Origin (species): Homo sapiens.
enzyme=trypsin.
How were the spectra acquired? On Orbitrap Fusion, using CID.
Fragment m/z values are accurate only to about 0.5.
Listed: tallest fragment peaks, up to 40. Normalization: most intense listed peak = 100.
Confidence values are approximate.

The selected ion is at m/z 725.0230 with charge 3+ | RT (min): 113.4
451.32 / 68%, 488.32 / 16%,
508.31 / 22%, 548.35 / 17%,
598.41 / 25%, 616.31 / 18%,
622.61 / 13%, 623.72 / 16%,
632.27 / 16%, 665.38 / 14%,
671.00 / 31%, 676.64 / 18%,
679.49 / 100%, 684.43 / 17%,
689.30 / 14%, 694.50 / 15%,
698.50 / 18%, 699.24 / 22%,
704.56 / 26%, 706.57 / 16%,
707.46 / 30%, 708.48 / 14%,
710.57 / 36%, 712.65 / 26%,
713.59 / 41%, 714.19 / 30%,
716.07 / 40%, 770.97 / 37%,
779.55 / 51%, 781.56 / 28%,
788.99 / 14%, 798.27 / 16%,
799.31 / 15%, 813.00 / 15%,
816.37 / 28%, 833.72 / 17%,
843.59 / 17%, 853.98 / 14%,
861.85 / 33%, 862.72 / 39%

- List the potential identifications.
  NELMQSLNQDSNSNFK[TMTpro]
How sure: secure, 99%
Also possible: n/a

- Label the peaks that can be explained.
  451.32 → y1
488.32 → b4
598.41 → y2
616.31 → b5
622.61 → y8++
679.49 → y9++
779.55 → y11++
816.37 → b7
843.59 → y12++
861.85 → b15++

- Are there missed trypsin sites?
  None were missed.

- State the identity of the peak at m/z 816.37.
  Peak at m/z 816.37, assigned b7: the first 7 residues (NELMQSL), charge 1+.

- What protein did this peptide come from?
  Thyroid receptor-interacting protein 11 (TRIP11, Q15643), residues 625 to 640.

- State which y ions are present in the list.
  y1, y2, y8, y9, y11 and y12.